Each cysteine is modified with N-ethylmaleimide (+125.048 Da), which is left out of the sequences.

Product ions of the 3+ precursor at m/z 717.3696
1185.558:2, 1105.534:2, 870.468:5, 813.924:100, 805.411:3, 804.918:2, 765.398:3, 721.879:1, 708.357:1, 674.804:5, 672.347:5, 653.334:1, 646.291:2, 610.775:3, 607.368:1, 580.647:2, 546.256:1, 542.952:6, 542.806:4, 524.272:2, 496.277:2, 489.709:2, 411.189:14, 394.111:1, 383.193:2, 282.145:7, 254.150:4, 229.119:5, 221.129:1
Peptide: (-18.01)-EAVEIPSVSGDASYRPHVVR 0.40
Ions assigned: 229.119 int. VE, 254.150 a3, 282.145 b3, 383.193 a4, 411.189 b4, 496.277 a5, 524.272 b5, 542.806 y9²⁺, 607.368 y5, 672.347 y12²⁺, 708.357 b7, 721.879 y13²⁺, 765.398 y14²⁺, 804.918 y15-H2O²⁺, 805.411 y15-NH3²⁺, 813.924 y15²⁺, 870.468 y16²⁺

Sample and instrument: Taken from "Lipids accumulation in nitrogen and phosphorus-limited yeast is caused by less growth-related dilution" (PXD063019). The study's record names Yarrowia lipolytica and Rhodotorula toruloides. Recorded for this sample: strain: IFO0880; material: cells; method: label-free data-dependent acquisition, Orbitrap Fusion Lumos. Proteins were subjected to digestion with trypsin. Which fragmentation method? HCD.